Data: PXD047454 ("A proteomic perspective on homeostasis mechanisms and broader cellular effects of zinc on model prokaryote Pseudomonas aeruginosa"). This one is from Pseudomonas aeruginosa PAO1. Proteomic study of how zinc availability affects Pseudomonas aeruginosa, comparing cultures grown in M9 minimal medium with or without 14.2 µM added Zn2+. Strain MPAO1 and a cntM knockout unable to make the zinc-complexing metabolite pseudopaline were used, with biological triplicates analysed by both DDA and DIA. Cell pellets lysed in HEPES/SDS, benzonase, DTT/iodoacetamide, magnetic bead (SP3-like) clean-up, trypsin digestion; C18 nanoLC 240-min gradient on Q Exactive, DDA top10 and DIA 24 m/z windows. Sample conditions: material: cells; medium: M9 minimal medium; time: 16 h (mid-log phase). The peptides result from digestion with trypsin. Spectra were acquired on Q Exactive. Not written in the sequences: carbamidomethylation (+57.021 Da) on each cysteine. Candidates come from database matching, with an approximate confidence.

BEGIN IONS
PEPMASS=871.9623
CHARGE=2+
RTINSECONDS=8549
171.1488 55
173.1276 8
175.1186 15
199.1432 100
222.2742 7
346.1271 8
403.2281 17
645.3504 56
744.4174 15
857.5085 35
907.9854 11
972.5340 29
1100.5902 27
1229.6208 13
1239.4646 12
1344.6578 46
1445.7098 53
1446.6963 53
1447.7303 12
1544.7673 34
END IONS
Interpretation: VVVTDEQDLVLEVER
Probability: 99%
Other contenders: n/a
Mods: none | Explained intensity: 82% | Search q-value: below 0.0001 | Source protein: Probable oxidoreductase (PA2491, Q9I0Z1) | Protein positions: 194-208 | Organism: Pseudomonas aeruginosa
Fragment annotation: y1 = 175.1186, y3 = 403.2281, y5 = 645.3504, y6 = 744.4174, y7 = 857.5085, y8 = 972.5340, y9 = 1100.5902, y10 = 1229.6208, y11 = 1344.6578, y12 = 1445.7098, y13 = 1544.7673, b2 = 199.1432, a2 = 171.1488